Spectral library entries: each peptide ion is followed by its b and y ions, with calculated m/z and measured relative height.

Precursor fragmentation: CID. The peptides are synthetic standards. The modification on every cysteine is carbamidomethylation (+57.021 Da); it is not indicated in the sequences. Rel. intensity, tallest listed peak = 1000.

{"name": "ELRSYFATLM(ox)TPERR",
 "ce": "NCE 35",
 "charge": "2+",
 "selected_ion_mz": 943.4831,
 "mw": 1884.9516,
 "mz": [331.220, 856.427, 867.436, 878.962, 1555.746, 1711.847],
 "intensity": [154, 692, 154, 1000, 308, 615],
 "assignment": ["y(2)", "b(14)++", "b(7)", "y(14)++", "b(13)", "b(14)"]}

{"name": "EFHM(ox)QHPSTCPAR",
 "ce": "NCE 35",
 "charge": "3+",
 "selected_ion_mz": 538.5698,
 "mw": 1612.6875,
 "mz": [394.690, 505.711, 527.248, 600.766, 669.296, 788.372, 826.330],
 "intensity": [1000, 200, 800, 300, 300, 100, 100],
 "assignment": ["y(7)++", "b(8)++", "y(9)++", "y(10)++", "y(11)++", "y(7)", "b(6)"]}

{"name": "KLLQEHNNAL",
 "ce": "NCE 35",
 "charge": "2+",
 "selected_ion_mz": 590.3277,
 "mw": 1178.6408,
 "mz": [242.186, 317.182, 355.270, 375.219, 431.225, 432.240, 469.738, 483.329, 489.262, 524.780, 526.280, 568.284, 612.372, 697.326, 749.430, 825.385, 863.473, 938.469, 1048.553, 1051.553],
 "intensity": [33, 22, 54, 11, 43, 76, 22, 43, 717, 1000, 22, 163, 54, 65, 196, 65, 76, 109, 11, 98],
 "assignment": ["b(2)", "y(3)", "b(3)", "b(6)++", "y(4)", "b(7)++", "y(8)++", "b(4)", "b(8)++", "b(9)++", "y(9)++", "y(5)", "b(5)", "y(6)", "b(6)", "y(7)", "b(7)", "y(8)", "b(9)", "y(9)"]}

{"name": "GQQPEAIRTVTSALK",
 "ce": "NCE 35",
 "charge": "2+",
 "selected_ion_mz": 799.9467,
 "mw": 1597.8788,
 "mz": [260.197, 314.146, 331.234, 411.199, 418.266, 438.269, 440.735, 491.259, 519.314, 530.330, 540.241, 591.317, 594.851, 611.278, 618.382, 634.833, 643.377, 670.352, 707.407, 719.430, 724.362, 726.894, 771.436, 875.531, 880.464, 981.511, 988.615, 1059.652, 1080.580, 1181.627, 1188.695, 1268.659, 1285.747, 1339.696, 1413.806, 1452.781],
 "intensity": [44, 74, 44, 59, 103, 15, 44, 15, 103, 59, 74, 44, 59, 74, 88, 118, 1000, 177, 309, 118, 235, 235, 221, 191, 74, 59, 103, 162, 177, 147, 29, 191, 647, 294, 44, 412],
 "assignment": ["y(2)", "b(3)", "y(3)", "b(4)", "y(4)", "y(8)++", "b(8)++", "b(9)++", "y(5)", "y(10)++", "b(5)", "b(11)++", "y(11)++", "b(6)", "y(6)", "b(12)++", "y(12)++", "b(13)++", "y(13)++", "y(7)", "b(7)", "b(14)++", "y(14)++", "y(8)", "b(8)", "b(9)", "y(9)", "y(10)", "b(10)", "b(11)", "y(11)", "b(12)", "y(12)", "b(13)", "y(13)", "b(14)"]}

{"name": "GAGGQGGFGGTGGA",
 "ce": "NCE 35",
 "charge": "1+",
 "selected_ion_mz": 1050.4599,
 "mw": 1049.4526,
 "mz": [419.188, 485.210, 566.257, 623.278, 632.279, 680.300, 689.300, 746.322, 847.369, 865.380, 904.391, 922.401, 961.412],
 "intensity": [106, 21, 255, 319, 298, 362, 128, 170, 489, 298, 426, 1000, 340],
 "assignment": ["y(6)", "b(7)", "y(7)", "y(8)", "b(8)", "y(9)", "b(9)", "b(10)", "b(11)", "y(11)", "b(12)", "y(12)", "b(13)"]}

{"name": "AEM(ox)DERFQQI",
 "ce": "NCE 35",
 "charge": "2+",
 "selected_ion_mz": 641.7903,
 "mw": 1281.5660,
 "mz": [260.160, 348.122, 388.219, 463.149, 512.214, 535.287, 541.750, 576.243, 592.192, 606.272, 691.389, 748.293, 820.431, 895.361, 935.458, 1023.420, 1082.494],
 "intensity": [70, 20, 20, 30, 90, 50, 90, 1000, 40, 20, 50, 100, 30, 100, 50, 300, 20],
 "assignment": ["y(2)", "b(3)", "y(3)", "b(4)", "b(8)++", "y(4)", "y(8)++", "b(9)++", "b(5)", "y(9)++", "y(5)", "b(6)", "y(6)", "b(7)", "y(7)", "b(8)", "y(8)"]}

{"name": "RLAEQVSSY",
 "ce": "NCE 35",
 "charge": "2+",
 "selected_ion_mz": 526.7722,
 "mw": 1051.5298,
 "mz": [182.081, 269.113, 270.192, 341.230, 349.203, 356.145, 392.719, 436.235, 455.214, 470.272, 583.272, 598.331, 697.399, 712.315, 784.431, 871.463],
 "intensity": [333, 474, 35, 35, 35, 438, 53, 105, 140, 88, 70, 175, 1000, 35, 754, 754],
 "assignment": ["y(1)", "y(2)", "b(2)", "b(3)", "b(6)++", "y(3)", "b(7)++", "b(8)++", "y(4)", "b(4)", "y(5)", "b(5)", "b(6)", "y(6)", "b(7)", "b(8)"]}

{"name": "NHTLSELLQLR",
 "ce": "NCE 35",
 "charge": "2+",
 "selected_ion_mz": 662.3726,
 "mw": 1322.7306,
 "mz": [252.109, 288.203, 353.157, 398.203, 416.262, 466.241, 518.775, 529.346, 536.822, 553.273, 605.351, 642.430, 682.315, 771.472, 795.400, 858.504, 908.484, 971.588, 1036.542, 1072.636, 1149.626],
 "intensity": [400, 80, 110, 10, 190, 80, 20, 200, 30, 50, 210, 190, 50, 180, 120, 720, 130, 830, 80, 1000, 60],
 "assignment": ["b(2)", "y(2)", "b(3)", "b(7)++", "y(3)", "b(4)", "b(9)++", "y(4)", "y(9)++", "b(5)", "y(10)++", "y(5)", "b(6)", "y(6)", "b(7)", "y(7)", "b(8)", "y(8)", "b(9)", "y(9)", "b(10)"]}

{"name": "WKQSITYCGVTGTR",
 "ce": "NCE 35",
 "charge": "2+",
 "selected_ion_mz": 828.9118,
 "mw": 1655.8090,
 "mz": [315.182, 333.188, 434.236, 443.240, 457.213, 530.272, 533.304, 534.253, 590.326, 643.356, 662.821, 671.825, 691.332, 735.872, 741.856, 744.404, 750.356, 907.467, 913.420, 1014.467, 1067.498, 1124.519, 1127.551, 1214.583, 1223.588, 1324.635, 1342.642, 1482.705],
 "intensity": [150, 40, 140, 150, 70, 50, 60, 20, 170, 260, 40, 20, 20, 130, 40, 110, 290, 100, 310, 1000, 80, 20, 210, 470, 90, 90, 590, 30],
 "assignment": ["b(2)", "y(3)", "y(4)", "b(3)", "y(8)++", "b(4)", "y(5)", "b(8)++", "y(6)", "b(5)", "b(11)++", "y(12)++", "b(12)++", "y(13)++", "b(13)++", "b(6)", "y(7)", "b(7)", "y(8)", "y(9)", "b(8)", "b(9)", "y(10)", "y(11)", "b(10)", "b(11)", "y(12)", "b(13)"]}

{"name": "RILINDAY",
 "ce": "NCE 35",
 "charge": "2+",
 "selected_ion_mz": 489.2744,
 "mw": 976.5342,
 "mz": [182.081, 253.118, 270.192, 363.219, 368.145, 383.277, 398.737, 482.188, 496.361, 595.272, 610.404, 708.356, 725.430, 796.468],
 "intensity": [440, 40, 20, 70, 30, 70, 430, 20, 140, 40, 60, 10, 140, 1000],
 "assignment": ["y(1)", "y(2)", "b(2)", "b(6)++", "y(3)", "b(3)", "b(7)++", "y(4)", "b(4)", "y(5)", "b(5)", "y(6)", "b(6)", "b(7)"]}

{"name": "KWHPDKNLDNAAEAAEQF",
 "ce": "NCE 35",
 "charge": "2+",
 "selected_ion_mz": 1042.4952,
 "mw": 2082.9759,
 "mz": [294.145, 315.182, 423.187, 452.240, 494.225, 565.262, 624.810, 660.328, 664.320, 694.304, 695.847, 710.839, 760.368, 765.341, 768.352, 792.415, 795.887, 816.879, 831.405, 836.378, 885.408, 895.926, 906.458, 950.421, 959.956, 978.448, 1019.542, 1134.569, 1178.532, 1248.612, 1292.575, 1319.649, 1390.686, 1420.670, 1519.729, 1535.697, 1590.766, 1632.750, 1661.803, 1769.809, 1790.846],
 "intensity": [10, 20, 20, 260, 30, 70, 340, 20, 240, 70, 40, 10, 110, 60, 20, 110, 260, 50, 500, 20, 300, 680, 40, 320, 1000, 240, 150, 640, 20, 100, 40, 200, 260, 220, 340, 30, 180, 410, 140, 40, 110],
 "assignment": ["y(2)", "b(2)", "y(3)", "b(3)", "y(4)", "y(5)", "b(10)++", "b(11)++", "b(5)", "y(6)", "b(12)++", "y(13)++", "b(13)++", "y(7)", "y(14)++", "b(6)", "b(14)++", "y(15)++", "b(15)++", "y(8)", "y(16)++", "b(16)++", "b(7)", "y(9)", "b(17)++", "y(17)++", "b(8)", "b(9)", "y(11)", "b(10)", "y(12)", "b(11)", "b(12)", "y(13)", "b(13)", "y(14)", "b(14)", "y(15)", "b(15)", "y(16)", "b(16)"]}

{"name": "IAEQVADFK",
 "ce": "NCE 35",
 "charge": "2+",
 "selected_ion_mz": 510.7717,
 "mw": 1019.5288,
 "mz": [185.128, 294.181, 314.171, 409.208, 418.711, 442.230, 454.230, 480.245, 541.298, 579.314, 612.335, 707.372, 727.362, 836.415, 874.430, 907.452],
 "intensity": [270, 540, 100, 340, 180, 110, 210, 470, 210, 260, 160, 300, 480, 1000, 60, 320],
 "assignment": ["b(2)", "y(2)", "b(3)", "y(3)", "y(7)++", "b(4)", "y(8)++", "y(4)", "b(5)", "y(5)", "b(6)", "y(6)", "b(7)", "y(7)", "b(8)", "y(8)"]}